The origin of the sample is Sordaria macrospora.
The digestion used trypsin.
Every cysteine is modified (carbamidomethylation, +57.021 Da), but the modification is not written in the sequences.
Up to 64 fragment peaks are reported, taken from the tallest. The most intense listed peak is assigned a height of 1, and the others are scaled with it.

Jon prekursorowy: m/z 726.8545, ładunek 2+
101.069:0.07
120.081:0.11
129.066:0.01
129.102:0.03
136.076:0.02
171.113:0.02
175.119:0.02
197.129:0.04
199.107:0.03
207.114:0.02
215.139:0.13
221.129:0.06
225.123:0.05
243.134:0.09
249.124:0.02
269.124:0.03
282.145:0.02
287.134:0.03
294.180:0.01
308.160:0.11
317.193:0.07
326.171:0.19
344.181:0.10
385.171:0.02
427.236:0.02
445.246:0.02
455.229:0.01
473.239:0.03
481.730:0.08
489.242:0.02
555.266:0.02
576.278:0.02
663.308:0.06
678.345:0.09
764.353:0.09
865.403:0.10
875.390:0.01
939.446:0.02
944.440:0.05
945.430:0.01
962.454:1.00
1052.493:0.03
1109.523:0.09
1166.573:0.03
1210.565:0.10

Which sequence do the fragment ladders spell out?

Precursor: m/z 726.8545; charge: 2+; neutral mass: 1451.694 Da.

y ladder, read from the C-terminal end, beginning with water plus a proton (19.018):
y1 175.119: +156.101 = R
y3 317.193: +142.074 = perhaps A + A
y5 489.242: +172.049 = a gap that fits D + G (order open)
y6 576.278: +87.036 = S
y7 663.308: +87.030 = S
y8 764.353: +101.045 = T
y9 865.403: +101.050 = T
y10 962.454: +97.051 = P
y11 1109.523: +147.069 = F
y12 1210.565: +101.042 = T
Remainder from the last y ion to MH+: 242.14 = a gap that fits E + L/I, or K + N (order open)

b fragments, read from the N-terminus, starting with one proton (1.007):
b2 243.134: +242.127 = a gap that fits E + L/I, or K + N (order open)
b3 344.181: +101.047 = T

Partial sequence: [242.127 Da]TFPTTSS[172.049 Da][142.074 Da]R.

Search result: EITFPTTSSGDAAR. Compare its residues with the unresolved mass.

242.127 Da is EI, whose residues add up to 242.127.
172.049 Da is GD, whose residues add up to 172.048.
142.074 Da is AA, whose residues add up to 142.074.
Total: 1451.689 Da calculated, 1451.694 Da from the precursor.

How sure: 99%
Explained peaks:
  120.08 imm(F)
  171.11 internal PT-CO
  175.12 y_1
  199.11 internal PT
  215.14 a_2
  221.13 internal TF-CO
  225.12 b_2-H2O
  243.13 b_2
  249.12 internal TF
  317.19 y_3
  326.17 b_3-H2O
  344.18 b_3
  473.24 b_4-H2O
  481.73 y_10^2
  489.24 y_5
  555.27 y_11^2
  576.28 y_6
  663.31 y_7
  764.35 y_8
  865.40 y_9
  944.44 y_10-H2O
  945.43 y_10-NH3
  962.45 y_10
  1109.52 y_11
  1210.57 y_12